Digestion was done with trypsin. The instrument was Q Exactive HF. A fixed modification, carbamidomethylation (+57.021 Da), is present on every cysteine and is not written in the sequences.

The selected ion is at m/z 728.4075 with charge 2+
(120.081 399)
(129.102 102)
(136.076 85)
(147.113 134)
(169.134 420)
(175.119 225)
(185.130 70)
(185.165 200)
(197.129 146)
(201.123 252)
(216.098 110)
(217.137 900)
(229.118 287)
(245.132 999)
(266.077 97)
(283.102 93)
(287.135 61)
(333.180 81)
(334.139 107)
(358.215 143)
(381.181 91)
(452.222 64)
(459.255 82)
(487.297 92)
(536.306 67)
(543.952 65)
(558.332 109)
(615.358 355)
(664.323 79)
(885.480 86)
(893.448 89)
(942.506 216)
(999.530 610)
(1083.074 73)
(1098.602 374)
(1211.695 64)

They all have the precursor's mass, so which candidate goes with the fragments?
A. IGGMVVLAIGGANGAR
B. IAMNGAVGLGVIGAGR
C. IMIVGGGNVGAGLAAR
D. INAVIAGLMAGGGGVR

Option C: IMIVGGGNVGAGLAAR. Match counts for b and y ions: 1 for A, 2 for B, 11 for C and 1 for D.

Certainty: 0.99
Explained peaks: 175.119 (y1), 185.130 (int(LA)), 217.137 (a2), 245.132 (b2), 358.215 (b3), 487.297 (y5), 558.332 (y6), 615.358 (y7), 885.480 (y10), 942.506 (y11), 999.530 (y12), 1098.602 (y13), 1211.695 (y14)